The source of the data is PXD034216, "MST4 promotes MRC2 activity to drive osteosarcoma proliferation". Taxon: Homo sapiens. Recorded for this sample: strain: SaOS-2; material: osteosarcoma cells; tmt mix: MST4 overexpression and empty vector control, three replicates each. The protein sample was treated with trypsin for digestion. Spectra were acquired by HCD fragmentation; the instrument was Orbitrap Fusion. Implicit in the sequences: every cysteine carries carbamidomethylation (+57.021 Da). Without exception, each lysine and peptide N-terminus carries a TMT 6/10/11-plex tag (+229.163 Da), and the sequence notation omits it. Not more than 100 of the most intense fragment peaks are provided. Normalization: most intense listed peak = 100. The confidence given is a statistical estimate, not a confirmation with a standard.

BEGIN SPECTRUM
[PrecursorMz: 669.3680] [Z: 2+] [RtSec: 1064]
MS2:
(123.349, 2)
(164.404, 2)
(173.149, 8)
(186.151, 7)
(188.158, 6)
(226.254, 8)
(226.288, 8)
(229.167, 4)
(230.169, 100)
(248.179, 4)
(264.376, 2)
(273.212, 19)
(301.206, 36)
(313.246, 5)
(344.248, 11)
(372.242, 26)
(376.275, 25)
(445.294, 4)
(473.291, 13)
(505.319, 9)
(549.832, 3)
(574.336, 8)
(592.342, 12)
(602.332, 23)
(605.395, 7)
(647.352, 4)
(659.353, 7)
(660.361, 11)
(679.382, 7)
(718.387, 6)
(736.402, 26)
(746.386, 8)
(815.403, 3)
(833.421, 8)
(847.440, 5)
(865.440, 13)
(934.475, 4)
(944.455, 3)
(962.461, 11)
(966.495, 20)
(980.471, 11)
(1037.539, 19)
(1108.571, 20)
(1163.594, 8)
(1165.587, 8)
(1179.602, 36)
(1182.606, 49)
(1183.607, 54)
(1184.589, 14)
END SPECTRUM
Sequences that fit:
1) AATEGSSEK 0.99
Formula: C50[13C]8H98N12[15N]2O21 | Calculated mass: 1336.7240 Da | Explained intensity: 61% | Bonds covered: 8 of 8 | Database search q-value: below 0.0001 | Protein: Transcription factor 20 (TCF20, Q9UGU0) | Location: 1811-1819 | Stretches of unproven order: none
Interpreted peaks:
230.169: cleaved tag
273.212: a1
301.206: b1
344.248: a2
372.242: b2
376.275: y1
445.294: a3
473.291: b3
505.319: y2
574.336: y3-H2O
592.342: y3
602.332: b4
659.353: b5
660.361: p-H2O²⁺
679.382: y4
718.387: y5-H2O
736.402: y5
746.386: b6
815.403: b7-H2O
833.421: b7
847.440: y6-H2O
865.440: y6
944.455: b8-H2O
962.461: b8
966.495: y7
1037.539: y8